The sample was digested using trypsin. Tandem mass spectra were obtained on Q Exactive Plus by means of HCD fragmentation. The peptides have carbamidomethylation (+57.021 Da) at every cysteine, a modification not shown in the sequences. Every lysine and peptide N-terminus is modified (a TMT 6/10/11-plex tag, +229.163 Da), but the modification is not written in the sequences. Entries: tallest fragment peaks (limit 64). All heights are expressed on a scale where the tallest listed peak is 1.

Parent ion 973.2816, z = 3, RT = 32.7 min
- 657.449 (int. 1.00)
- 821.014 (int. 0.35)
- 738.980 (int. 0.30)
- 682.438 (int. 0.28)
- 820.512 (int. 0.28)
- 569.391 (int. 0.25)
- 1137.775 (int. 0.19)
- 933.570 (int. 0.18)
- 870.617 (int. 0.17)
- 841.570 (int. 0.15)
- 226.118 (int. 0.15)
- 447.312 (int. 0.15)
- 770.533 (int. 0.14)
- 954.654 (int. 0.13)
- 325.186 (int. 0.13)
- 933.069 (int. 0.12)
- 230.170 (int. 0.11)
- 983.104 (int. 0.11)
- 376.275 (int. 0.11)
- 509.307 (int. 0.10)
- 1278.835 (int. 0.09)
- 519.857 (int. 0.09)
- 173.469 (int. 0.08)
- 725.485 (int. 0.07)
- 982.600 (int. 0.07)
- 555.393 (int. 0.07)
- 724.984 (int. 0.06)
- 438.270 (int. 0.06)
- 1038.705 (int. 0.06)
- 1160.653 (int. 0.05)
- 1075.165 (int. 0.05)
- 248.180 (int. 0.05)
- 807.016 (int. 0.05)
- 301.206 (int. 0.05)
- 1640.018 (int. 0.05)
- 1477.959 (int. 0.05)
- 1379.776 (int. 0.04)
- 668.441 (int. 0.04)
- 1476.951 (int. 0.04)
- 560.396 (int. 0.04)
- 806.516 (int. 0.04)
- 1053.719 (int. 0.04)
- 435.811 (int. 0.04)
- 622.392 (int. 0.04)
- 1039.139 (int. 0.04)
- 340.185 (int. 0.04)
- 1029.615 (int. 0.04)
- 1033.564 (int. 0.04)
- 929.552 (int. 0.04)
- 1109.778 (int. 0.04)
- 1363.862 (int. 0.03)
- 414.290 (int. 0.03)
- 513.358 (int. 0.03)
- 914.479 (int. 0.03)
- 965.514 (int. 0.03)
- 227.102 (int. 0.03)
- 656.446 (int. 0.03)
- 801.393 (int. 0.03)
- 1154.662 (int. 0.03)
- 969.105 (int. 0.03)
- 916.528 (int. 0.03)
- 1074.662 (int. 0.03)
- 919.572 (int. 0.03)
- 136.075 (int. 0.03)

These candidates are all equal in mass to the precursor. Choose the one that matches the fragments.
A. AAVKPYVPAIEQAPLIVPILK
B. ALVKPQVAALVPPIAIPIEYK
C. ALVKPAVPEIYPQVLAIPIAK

Final answer: C, ALVKPAVPEIYPQVLAIPIAK.

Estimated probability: 0.99
Matched peaks: 136.075 is imm Y | 226.118 is internal PQ | 227.102 is internal PE | 230.170 is cleaved tag | 301.206 is b1+ | 325.186 is internal PQV | 340.185 is internal PEI | 376.275 is y1+ | 414.290 is b2+ | 435.811 is b4++ | 438.270 is internal PQVL | 447.312 is y2+ | 509.307 is internal PQVLA | 513.358 is b3+ | 519.857 is b6++ | 560.396 is y3+ | 569.391 is b7++ | 622.392 is internal PQVLAI | 657.449 is y4+ | 682.438 is b9++ | 738.980 is b10++ | 770.533 is y5+ | 820.512 is b11++ | 821.014 is b11++ M+1 | 841.570 is y6+ | 870.617 is b4+ | 933.069 is b13++ | 933.570 is b13++ M+1 | 954.654 is y7+ | 982.600 is b14++ | 983.104 is b14++ M+1 | 1038.705 is b6+ | 1039.139 is b15++ | 1053.719 is y8+ | 1074.662 is b16++ | 1075.165 is b16++ M+1 | 1109.778 is a7+ | 1137.775 is b7+ | 1278.835 is y10+ | 1363.862 is b9+ | 1476.951 is b10+ | 1477.959 is b10+ M+1 | 1640.018 is b11+